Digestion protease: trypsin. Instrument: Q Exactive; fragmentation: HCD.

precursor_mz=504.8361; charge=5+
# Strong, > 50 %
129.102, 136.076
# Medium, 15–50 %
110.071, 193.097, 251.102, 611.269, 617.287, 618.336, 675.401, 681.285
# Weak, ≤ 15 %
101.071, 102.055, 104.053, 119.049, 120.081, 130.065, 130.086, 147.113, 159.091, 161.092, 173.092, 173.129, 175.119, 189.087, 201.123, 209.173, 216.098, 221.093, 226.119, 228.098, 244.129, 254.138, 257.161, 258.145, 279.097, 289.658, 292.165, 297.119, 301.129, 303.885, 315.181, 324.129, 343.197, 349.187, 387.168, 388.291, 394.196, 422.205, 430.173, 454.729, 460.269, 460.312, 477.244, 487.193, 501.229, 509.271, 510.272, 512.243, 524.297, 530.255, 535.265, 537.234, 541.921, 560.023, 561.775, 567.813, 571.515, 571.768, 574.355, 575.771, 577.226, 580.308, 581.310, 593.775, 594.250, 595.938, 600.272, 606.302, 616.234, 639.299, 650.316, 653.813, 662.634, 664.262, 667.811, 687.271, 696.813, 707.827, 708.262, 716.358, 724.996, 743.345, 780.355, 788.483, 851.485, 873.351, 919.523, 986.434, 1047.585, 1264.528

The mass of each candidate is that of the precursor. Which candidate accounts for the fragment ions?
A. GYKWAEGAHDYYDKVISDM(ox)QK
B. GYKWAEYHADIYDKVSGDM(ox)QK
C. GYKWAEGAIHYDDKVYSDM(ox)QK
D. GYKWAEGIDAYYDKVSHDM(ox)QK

GYKWAEYHADIYDKVSGDM(ox)QK (B).

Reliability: 99%
Peak labels:
147.113	y1
422.205	y3
537.234	y4
594.250	y5
681.285	y6
780.355	y7
454.729	y8^2
512.243	y9^2
593.775	y10^2
650.316	y11^2
707.827	y12^2
743.345	y13^2
595.938	y15^3
662.634	y17^3
221.093	b2
349.187	b3
535.265	b4
606.302	b5
611.269	b10^2
667.811	b11^2
129.102	y1-H2O
130.086	y1-NH3
257.161	y2-H2O
258.145	y2-NH3
530.255	y5-CH4SO
577.226	y5-NH3
617.287	y6-CH4SO
664.262	y6-NH3
716.358	y7-CH4SO
561.775	y10-CH4SO^2
193.097	a2
501.229	p-H2O^5
244.129	int. DK
292.165	int. YK
301.129	int. YH
315.181	int. KW
324.129	int. HAD
343.197	int. DKV
387.168	int. WAE
430.173	int. EYH
487.193	int. YHAD
101.071	imm(Q)
102.055	imm(E)
104.053	imm(M)
110.071	imm(H)
136.076	imm(Y)
159.091	imm(W)
Probable second peptide in the scan: DYTSGAMLTGELKK (3+), giving b2 279.097, y3 388.291, y5 574.355, y6 675.401, y7 788.483, y8 919.523, y10 1047.585